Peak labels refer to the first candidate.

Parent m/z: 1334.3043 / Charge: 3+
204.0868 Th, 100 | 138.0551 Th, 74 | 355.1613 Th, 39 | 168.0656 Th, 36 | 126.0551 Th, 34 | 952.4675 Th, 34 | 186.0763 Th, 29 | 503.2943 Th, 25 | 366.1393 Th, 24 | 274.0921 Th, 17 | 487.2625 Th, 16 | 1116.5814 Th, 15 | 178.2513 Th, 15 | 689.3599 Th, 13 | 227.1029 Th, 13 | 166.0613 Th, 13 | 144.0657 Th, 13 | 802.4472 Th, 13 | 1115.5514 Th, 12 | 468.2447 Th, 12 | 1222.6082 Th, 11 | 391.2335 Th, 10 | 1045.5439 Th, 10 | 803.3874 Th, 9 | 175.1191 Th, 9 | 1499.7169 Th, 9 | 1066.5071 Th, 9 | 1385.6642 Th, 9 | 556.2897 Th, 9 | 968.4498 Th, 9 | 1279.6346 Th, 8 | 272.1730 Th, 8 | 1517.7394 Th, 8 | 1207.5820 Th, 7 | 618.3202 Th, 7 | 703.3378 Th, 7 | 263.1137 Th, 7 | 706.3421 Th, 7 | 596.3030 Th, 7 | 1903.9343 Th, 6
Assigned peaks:
175.1191	y1
272.1730	y2
487.2625	y4
703.3378	y6
1066.5071	y9
1222.6082	y11
1385.6642	y12
1499.7169	y13
1903.9343	y17
952.4675	y17(2+)
166.0613	b1
263.1137	b2
556.2897	b5
968.4498	b9
1207.5820	b12
355.1613	internal DPAA
391.2335	internal PPPV
Putative peptide: [Formyl]-HPPPVPAEDPAAFSM[Oxidation]LAPLDPLGHNYGVYTVTDQSPR, 30%; or [Formyl]-HPPPVPAEDPAAFSMLAP[Oxidation]LDPLGHNYGVYTVTDQSPR, 5%
Positional isomers that this scan does not fully resolve.

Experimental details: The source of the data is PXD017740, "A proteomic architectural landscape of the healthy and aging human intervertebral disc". Sample origin: Homo sapiens. Conditions of this sample: material: intervertebral disc; extract: 4M guanidine hydrochloride extract, tryptic peptides; fraction: high pH reversed-phase fraction 2. Digestion: trypsin. The peptide ions were fragmented by HCD; the mass spectrometer was Orbitrap Fusion Lumos.